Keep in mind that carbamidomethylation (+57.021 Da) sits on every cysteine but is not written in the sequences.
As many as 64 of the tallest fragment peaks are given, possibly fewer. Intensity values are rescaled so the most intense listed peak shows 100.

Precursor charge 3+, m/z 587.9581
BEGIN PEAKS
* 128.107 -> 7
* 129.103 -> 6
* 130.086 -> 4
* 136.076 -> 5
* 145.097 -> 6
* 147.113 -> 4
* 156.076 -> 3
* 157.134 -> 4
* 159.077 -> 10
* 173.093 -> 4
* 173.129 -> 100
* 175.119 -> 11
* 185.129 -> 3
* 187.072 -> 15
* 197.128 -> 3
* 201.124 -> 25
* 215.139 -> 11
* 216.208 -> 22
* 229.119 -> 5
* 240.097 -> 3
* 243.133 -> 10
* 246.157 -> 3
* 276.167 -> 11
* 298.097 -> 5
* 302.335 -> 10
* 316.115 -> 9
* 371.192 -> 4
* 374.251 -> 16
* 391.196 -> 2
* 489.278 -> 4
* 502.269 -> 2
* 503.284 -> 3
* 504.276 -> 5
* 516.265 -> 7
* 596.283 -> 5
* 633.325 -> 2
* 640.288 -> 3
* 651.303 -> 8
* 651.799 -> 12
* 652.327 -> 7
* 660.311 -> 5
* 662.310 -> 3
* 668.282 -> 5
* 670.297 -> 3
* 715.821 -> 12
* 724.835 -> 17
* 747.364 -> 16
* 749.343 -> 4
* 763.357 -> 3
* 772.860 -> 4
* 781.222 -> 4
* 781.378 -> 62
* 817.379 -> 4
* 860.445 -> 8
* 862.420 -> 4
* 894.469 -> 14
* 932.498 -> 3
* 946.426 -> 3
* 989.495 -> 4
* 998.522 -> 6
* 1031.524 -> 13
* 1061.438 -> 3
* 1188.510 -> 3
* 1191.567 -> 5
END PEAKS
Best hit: SIIEQCHIEYDKAR, 0.99
Modifications: only the fixed ones
Precursor mass error: +0.5 ppm
Matched intensity: 62%
Backbone bonds with an ion: 11 of 13
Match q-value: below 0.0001
Neutral mass: 1760.852 Da
Annotated peaks: 136.076 is imm Y; 173.129 is a2; 175.119 is y1; 201.124 is b2; 215.139 is int(IE-CO); 243.133 is int(IE); 246.157 is y2; 298.097 is int(CH); 371.192 is int(IEQ); 374.251 is y3; 391.196 is y6++; 489.278 is y4; 516.265 is y8++; 596.283 is y9++; 651.303 is y10-H2O++; 651.799 is y10-NH3++; 660.311 is y10++; 715.821 is y11-H2O++; 724.835 is y11++; 772.860 is y12-NH3++; 781.378 is y6; 894.469 is y7; 1031.524 is y8; 1191.567 is y9

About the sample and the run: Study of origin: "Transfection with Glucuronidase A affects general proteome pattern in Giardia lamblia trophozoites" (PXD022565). The sample under study is from Giardia duodenalis assemblage B. The sample: strain: WBC6; material: trophozoites; genotype: wild type (untransfected); medium: modified TYI-S-33. enzyme=trypsin. The measurements used Q Exactive HF as the mass spectrometer and HCD for fragmentation.